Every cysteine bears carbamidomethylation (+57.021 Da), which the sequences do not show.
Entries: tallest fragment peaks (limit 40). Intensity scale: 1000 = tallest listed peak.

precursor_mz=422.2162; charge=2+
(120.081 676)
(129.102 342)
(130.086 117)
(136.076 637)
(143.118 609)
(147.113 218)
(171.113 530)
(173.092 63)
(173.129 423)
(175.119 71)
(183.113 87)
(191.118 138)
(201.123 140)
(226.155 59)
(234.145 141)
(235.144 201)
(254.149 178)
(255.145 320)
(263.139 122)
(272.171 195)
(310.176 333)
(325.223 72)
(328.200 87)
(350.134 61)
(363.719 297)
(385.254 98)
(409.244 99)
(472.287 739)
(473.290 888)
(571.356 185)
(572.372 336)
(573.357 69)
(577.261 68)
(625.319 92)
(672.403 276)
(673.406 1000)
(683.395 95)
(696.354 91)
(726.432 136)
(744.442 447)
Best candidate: FADYISK, high, 99%
Elemental formula: C40H58N8O12
Mass error: +0.5 ppm
Share of listed intensity explained: 23%
Organism: Mus musculus
Fragment matches: y1 147.11, y2 234.15, y5 625.32, y6 696.35, y1-H2O 129.10, y1-NH3 130.09, a2 191.12, F immonium 120.08, Y immonium 136.08
Likely interfering peptide: VATVSLPR (2+), giving b2 171.11, y1 175.12, y2 272.17, y3 385.25, y4 472.29, y5 571.36, y6 672.40

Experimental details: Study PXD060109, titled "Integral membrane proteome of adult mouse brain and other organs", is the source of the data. The biological source of the sample is Mus musculus. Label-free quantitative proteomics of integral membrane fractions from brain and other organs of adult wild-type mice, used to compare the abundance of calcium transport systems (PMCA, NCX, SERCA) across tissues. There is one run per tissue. Conditions of this sample: genotype: wild type; material: lung; extract: integral membrane fraction (carbonate-extracted); time: adult. The protease here was trypsin.